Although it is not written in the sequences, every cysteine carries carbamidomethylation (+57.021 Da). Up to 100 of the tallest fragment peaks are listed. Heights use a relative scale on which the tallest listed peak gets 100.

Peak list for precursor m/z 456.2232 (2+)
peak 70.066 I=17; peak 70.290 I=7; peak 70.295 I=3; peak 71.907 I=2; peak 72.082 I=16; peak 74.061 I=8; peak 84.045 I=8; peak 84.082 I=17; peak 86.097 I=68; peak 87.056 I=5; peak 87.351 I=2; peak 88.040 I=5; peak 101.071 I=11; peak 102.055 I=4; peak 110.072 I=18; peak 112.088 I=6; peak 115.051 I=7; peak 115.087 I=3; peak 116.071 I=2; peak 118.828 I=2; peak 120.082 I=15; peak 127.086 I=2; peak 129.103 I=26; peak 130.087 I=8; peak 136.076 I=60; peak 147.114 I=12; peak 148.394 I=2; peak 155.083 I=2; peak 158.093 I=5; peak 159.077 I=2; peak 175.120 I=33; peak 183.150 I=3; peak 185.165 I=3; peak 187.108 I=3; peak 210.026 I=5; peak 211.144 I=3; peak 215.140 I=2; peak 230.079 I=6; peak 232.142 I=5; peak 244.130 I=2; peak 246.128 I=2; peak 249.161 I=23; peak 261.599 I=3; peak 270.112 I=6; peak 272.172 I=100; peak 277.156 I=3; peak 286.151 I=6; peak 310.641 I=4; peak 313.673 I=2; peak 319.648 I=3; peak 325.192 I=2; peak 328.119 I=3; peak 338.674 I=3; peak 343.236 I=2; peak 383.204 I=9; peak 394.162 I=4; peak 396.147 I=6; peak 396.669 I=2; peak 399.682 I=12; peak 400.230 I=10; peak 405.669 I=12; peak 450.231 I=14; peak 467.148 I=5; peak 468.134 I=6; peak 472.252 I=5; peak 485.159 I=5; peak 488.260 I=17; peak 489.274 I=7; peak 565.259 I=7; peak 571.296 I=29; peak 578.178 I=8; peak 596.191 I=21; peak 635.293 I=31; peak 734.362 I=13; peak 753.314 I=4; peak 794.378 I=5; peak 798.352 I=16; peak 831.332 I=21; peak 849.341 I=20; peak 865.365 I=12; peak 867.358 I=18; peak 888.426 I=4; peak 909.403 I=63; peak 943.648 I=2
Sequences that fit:
* LYM[Oxidation]QQGR [low]
* IYM[Oxidation]QQGR [low]
These differ only by I and L, which have the same mass.
Precursor neutral mass: 910.432 Da
Matched peaks (best match):
175.120 → y1 +R
232.142 → y2 +G
488.260 → y4 +QQ
635.293 → y5 +M[Oxidation]
798.352 → y6 +Y
399.682 → y6++
277.156 → b2 +LY
158.093 → y1-NH3
571.296 → y5-CH4SO
734.362 → y6-CH4SO
249.161 → a2
84.045 → imm Q-NH3
86.097 → imm L/I
101.071 → imm Q
112.088 → imm R-NH3
136.076 → imm Y

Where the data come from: This sample is of Enterobacter cloacae origin. Cells treated overnight with probe plus NV716 were bead-lysed, clicked to desthiobiotin-PEG3-azide and enriched on streptavidin. Proteins ran briefly into a NuPAGE gel and were trypsin digested. LC-MS/MS ran on a Q Exactive Plus with HCD, label-free quantification. Experimental condition: strain: ATCC 23355; material: cell lysate; extract: streptavidin enrichment of click-labelled proteins. Protease: trypsin. Instrument for these spectra: Q Exactive Plus. Fragment peaks have been charge-reduced to 1+ wherever their charge could be determined.